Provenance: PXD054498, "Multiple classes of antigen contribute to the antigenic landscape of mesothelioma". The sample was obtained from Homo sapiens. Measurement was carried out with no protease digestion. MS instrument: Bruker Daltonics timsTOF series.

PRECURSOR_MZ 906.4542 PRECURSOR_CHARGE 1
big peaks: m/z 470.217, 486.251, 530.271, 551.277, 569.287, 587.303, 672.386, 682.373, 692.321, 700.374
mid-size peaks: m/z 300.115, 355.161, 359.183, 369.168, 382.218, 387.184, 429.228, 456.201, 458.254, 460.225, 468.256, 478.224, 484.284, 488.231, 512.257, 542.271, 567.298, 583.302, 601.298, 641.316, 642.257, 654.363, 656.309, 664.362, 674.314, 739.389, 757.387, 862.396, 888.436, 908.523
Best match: TIVDTGIGM
Match probability: 0.50
Close rivals: TLVDTGIGM (confidence 0.50)
Mass alone cannot separate the I and L versions.
Precursor neutral mass: 905.447 Da
Marked peaks under the best match:
387.18	internal DTGI
429.23	b4
460.23	y5-H2O
478.22	y5
512.26	b5-H2O
530.27	b5
569.29	b6-H2O
587.30	b6
672.39	a7
674.31	y7-H2O
682.37	b7-H2O
692.32	y7
700.37	b7
739.39	b8-H2O
757.39	b8
888.44	prec-H2O